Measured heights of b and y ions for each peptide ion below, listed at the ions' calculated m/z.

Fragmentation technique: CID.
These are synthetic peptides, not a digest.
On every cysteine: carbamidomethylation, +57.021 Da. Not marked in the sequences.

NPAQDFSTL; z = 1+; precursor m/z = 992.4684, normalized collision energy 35
673.294 100.0 [b6]
878.425 81.0 [y8]
861.374 80.0 [b8]
760.326 63.0 [b7]
710.336 36.0 [y6]
526.226 33.0 [b5]
411.199 20.0 [b4]
781.373 16.0 [y7]
467.250 2.0 [y4]
582.277 2.0 [y5]
283.140 1.0 [b3]

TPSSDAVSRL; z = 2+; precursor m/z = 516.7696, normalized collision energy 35
466.246 100.0 [y9(2+)]
834.432 57.0 [y8]
451.222 55.0 [b9(2+)]
375.235 34.0 [y3]
474.303 33.0 [y4]
545.341 33.0 [y5]
660.367 30.0 [y6]
747.400 27.0 [y7]
199.108 23.0 [b2]
488.199 21.0 [b5]
658.304 8.0 [b7]
288.203 6.0 [y2]
373.172 6.0 [b4]
559.236 6.0 [b6]
286.140 5.0 [b3]
417.719 5.0 [y8(2+)]
931.484 3.0 [y9]
745.336 2.0 [b8]
374.203 1.0 [y7(2+)]
901.437 1.0 [b9]

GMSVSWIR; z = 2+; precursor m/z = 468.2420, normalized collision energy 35
747.415 100.0 [y6]
561.314 86.0 [y4]
474.282 24.0 [y3]
660.383 23.0 [y5]
189.069 21.0 [b2]
375.170 19.0 [b4]
276.101 12.0 [b3]
288.203 12.0 [y2]
374.211 11.0 [y6(2+)]
175.119 7.0 [y1]
761.365 7.0 [b7]
648.281 6.0 [b6]
439.731 1.0 [y7(2+)]

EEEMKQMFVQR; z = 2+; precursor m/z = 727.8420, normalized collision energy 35
663.321 100.0 [y10(2+)]
680.355 13.0 [y5]
808.413 9.0 [y6]
468.758 6.0 [y7(2+)]
527.223 5.0 [b8(2+)]
598.799 5.0 [y9(2+)]
936.508 4.0 [y7]
402.246 3.0 [y3]
534.278 3.0 [y8(2+)]
549.314 3.0 [y4]
640.786 3.0 [b10(2+)]
303.178 2.0 [y2]
388.135 2.0 [b3]
519.176 2.0 [b4]
647.271 2.0 [b5]
1067.549 2.0 [y8]
1196.591 2.0 [y9]
340.681 1.0 [y5(2+)]
576.757 1.0 [b9(2+)]
1280.565 1.0 [b10]

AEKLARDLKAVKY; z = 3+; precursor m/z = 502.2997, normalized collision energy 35
442.266 100.0 [b4]
652.906 68.0 [y11(2+)]
662.409 62.0 [b12(2+)]
361.234 39.0 [y6(2+)]
784.431 35.0 [b7]
598.362 34.0 [b11(2+)]
588.859 28.0 [y10(2+)]
480.282 25.0 [y4]
548.827 12.0 [b10(2+)]
532.317 11.0 [y9(2+)]
182.081 10.0 [y1]
310.176 10.0 [y2]
392.719 9.0 [b7(2+)]
513.303 9.0 [b5]
608.377 7.0 [y5]
717.427 7.0 [y12(2+)]
201.087 6.0 [b2]
409.245 6.0 [y3]
449.261 5.0 [b8(2+)]
165.095 4.0 [b3(2+)]
304.692 4.0 [y5(2+)]
335.206 4.0 [b6(2+)]
669.404 4.0 [b6]
721.461 4.0 [y6]
897.515 4.0 [b8]
329.182 3.0 [b3]
418.747 3.0 [y7(2+)]
496.798 3.0 [y8(2+)]
1025.610 2.0 [b9]
1195.716 2.0 [b11]
836.488 1.0 [y7]
1096.647 1.0 [b10]